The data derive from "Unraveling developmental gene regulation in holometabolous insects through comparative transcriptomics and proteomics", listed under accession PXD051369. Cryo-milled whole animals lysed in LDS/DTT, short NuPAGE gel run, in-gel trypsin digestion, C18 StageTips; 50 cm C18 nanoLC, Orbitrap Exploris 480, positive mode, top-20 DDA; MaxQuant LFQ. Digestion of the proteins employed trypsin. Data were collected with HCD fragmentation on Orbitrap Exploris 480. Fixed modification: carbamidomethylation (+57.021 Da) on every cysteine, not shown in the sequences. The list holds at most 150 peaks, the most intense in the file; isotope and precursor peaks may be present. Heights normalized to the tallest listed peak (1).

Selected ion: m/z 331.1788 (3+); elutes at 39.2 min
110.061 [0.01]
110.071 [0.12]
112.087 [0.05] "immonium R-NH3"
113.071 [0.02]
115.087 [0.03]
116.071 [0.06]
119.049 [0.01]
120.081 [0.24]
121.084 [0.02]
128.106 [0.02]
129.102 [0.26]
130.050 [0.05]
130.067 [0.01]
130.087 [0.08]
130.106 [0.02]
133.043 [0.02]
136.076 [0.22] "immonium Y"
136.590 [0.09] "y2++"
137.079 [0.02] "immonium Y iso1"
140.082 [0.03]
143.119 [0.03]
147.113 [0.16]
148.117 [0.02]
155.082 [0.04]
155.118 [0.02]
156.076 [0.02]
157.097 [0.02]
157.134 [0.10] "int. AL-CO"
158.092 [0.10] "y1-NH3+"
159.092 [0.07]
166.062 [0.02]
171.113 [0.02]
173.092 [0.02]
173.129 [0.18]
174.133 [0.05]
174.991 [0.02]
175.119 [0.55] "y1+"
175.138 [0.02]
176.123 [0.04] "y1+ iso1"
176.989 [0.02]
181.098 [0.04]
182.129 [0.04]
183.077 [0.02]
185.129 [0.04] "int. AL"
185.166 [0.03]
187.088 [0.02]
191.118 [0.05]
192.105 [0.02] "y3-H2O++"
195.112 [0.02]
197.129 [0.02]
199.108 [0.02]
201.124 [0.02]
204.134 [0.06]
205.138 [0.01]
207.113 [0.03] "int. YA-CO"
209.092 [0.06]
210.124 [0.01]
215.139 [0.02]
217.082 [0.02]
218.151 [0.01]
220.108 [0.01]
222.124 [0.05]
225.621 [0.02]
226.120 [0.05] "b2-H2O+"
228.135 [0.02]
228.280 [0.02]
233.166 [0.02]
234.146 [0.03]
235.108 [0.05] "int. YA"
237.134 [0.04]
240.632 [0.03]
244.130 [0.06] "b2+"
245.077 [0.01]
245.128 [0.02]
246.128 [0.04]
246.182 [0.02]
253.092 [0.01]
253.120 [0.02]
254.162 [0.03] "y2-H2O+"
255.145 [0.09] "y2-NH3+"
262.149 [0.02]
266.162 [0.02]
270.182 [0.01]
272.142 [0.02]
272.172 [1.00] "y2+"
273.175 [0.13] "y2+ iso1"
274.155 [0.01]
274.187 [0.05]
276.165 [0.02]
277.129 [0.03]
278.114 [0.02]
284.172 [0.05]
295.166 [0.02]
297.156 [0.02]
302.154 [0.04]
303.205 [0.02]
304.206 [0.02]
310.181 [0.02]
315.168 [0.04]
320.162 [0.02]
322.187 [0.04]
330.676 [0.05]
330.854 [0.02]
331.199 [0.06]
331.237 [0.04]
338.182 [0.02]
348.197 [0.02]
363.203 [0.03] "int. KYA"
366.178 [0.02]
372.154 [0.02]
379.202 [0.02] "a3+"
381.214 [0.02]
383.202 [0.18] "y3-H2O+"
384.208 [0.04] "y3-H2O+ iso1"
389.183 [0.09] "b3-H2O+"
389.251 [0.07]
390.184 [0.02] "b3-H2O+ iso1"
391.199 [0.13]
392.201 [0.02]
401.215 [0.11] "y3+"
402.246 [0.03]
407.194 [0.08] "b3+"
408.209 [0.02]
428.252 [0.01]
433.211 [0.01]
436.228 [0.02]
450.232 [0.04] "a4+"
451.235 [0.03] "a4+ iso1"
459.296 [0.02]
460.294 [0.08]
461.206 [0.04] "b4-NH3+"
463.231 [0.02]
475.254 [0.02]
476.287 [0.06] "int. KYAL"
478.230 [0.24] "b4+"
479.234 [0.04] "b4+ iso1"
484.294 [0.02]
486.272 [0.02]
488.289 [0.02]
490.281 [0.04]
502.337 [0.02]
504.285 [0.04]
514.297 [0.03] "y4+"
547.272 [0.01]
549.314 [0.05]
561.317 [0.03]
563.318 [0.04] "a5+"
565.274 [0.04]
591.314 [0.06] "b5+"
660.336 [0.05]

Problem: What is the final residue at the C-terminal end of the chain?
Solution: R, that is, arginine.

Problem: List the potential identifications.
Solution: DKYALEPR (0.98)

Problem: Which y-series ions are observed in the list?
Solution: y1, y2, y3 and y4.

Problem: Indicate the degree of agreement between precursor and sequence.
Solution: Using the theoretical m/z of 331.1784, one obtains an error of +1.1 ppm.